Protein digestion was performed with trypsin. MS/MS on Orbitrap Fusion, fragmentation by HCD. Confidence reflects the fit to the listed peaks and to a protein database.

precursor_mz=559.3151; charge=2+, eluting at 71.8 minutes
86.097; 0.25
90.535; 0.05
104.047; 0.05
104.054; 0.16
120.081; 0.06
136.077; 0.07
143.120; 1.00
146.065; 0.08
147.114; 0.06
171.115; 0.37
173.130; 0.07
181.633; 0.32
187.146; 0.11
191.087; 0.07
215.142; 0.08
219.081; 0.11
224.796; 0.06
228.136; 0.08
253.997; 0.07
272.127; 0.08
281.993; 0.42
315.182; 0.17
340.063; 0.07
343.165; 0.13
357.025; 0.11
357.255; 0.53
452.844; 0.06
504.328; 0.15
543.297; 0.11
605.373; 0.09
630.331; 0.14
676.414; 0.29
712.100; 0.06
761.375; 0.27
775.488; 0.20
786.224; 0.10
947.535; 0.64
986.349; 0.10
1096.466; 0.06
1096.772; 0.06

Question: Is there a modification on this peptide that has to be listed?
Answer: No reportable modification.

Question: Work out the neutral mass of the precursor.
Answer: The m/z less the proton mass (1.00728), all multiplied by 2, is 1116.616 Da.

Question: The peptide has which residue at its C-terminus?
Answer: K (lysine).

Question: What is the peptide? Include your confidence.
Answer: AVGDVATFPLK
Match confidence: 99%
Could also be: none

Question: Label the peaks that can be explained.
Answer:
  86.097 imm(L/I)
  120.081 imm(F)
  143.120 a2
  147.114 y1
  171.115 b2
  228.136 b3
  272.127 int(VGD)
  343.165 b4
  357.255 y3
  504.328 y4
  605.373 y5
  676.414 y6
  775.488 y7
  947.535 y9